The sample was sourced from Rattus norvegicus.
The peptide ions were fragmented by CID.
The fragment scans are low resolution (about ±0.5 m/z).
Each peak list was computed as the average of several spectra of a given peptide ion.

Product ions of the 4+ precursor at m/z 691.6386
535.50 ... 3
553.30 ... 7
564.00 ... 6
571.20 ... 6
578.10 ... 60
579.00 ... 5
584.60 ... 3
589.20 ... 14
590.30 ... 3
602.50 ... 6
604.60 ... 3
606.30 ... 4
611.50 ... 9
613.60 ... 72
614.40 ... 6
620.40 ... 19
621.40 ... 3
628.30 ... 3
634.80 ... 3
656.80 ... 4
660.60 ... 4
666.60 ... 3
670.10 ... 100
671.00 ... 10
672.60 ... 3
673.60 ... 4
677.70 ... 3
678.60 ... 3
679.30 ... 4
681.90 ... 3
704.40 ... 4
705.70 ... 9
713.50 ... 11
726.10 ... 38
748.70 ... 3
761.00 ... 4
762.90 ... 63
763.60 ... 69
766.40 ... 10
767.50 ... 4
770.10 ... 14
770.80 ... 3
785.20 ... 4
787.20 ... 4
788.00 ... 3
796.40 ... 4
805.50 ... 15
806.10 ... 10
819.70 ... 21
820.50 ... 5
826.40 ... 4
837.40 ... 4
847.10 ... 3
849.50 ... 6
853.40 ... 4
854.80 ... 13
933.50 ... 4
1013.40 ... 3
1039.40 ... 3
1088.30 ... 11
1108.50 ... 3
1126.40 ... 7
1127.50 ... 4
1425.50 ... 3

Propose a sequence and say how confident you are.
SISTSLPVLDLIDAIAPNAVRPEMIK (very strong, 99%)

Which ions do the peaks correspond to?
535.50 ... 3 ?
553.30 ... 7 ?
564.00 ... 6 ?
571.20 ... 6 ?
578.10 ... 60 y10++
579.00 ... 5 ?
584.60 ... 3 ?
589.20 ... 14 b6
590.30 ... 3 b6 M+1
602.50 ... 6 ?
604.60 ... 3 ?
606.30 ... 4 ?
611.50 ... 9 ?
613.60 ... 72 y11++
614.40 ... 6 ?
620.40 ... 19 b12++
621.40 ... 3 ?
628.30 ... 3 ?
634.80 ... 3 ?
656.80 ... 4 ?
660.60 ... 4 ?
666.60 ... 3 ?
670.10 ... 100 y12++
671.00 ... 10 ?
672.60 ... 3 ?
673.60 ... 4 ?
677.70 ... 3 ?
678.60 ... 3 ?
679.30 ... 4 ?
681.90 ... 3 ?
704.40 ... 4 ?
705.70 ... 9 y13++
713.50 ... 11 b14++
726.10 ... 38 y20+++
748.70 ... 3 ?
761.00 ... 4 ?
762.90 ... 63 y14++
763.60 ... 69 ?
766.40 ... 10 ?
767.50 ... 4 ?
770.10 ... 14 b15++
770.80 ... 3 ?
785.20 ... 4 ?
787.20 ... 4 ?
788.00 ... 3 ?
796.40 ... 4 ?
805.50 ... 15 b16++
806.10 ... 10 ?
819.70 ... 21 y15++
820.50 ... 5 ?
826.40 ... 4 ?
837.40 ... 4 ?
847.10 ... 3 ?
849.50 ... 6 ?
853.40 ... 4 ?
854.80 ... 13 ?
933.50 ... 4 y17++
1013.40 ... 3 ?
1039.40 ... 3 ?
1088.30 ... 11 y20++
1108.50 ... 3 ?
1126.40 ... 7 ?
1127.50 ... 4 ?
1425.50 ... 3 ?

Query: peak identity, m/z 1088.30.
You are looking at y20++ at m/z 1088.30, which corresponds to the last 20 residues (PVLDLIDAIAPNAVRPEMIK), charge 2+.